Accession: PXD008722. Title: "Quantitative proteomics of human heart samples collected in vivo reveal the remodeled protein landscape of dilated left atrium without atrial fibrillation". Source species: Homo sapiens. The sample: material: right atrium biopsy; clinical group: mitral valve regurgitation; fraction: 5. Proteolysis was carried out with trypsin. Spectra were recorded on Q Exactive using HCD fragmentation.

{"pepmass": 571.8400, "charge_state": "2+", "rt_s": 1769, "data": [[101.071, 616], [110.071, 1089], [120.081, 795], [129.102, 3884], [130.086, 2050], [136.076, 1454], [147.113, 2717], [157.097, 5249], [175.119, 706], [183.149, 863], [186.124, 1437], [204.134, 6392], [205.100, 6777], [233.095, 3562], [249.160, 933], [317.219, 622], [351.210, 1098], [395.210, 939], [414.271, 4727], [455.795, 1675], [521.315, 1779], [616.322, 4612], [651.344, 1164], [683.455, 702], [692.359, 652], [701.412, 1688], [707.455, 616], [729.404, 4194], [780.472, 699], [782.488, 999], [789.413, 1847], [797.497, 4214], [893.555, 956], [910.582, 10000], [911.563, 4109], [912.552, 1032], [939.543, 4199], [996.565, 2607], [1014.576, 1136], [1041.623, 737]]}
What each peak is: y1 +K (147.113), y2 +G (204.134), y3 +L (317.219), y4 +P (414.271), y6 +RI (683.455), y7 +N (797.497), y8 +L (910.582), y8^2 (455.795), y9 +M (1041.623), y9^2 (521.315), b2 +TM (233.095), b5 +LNR (616.322), b6 +I (729.404), b8 +PL (939.543), b9 +G (996.565), y1-H2O (129.102), y1-NH3 (130.086), y2-H2O (186.124), y7-NH3 (780.472), y8-NH3 (893.555), a2 (205.100), a6 (701.412)
Call: TMLNRIPLGK
Posterior probability: 99%
Theoretical neutral mass: 1141.6641 Da
Intensity explained: 74%
Bonds covered: 9 of 9
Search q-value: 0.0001
From protein: L-xylulose reductase (DCXR, Q7Z4W1)
Order not fixed by the main ion series: none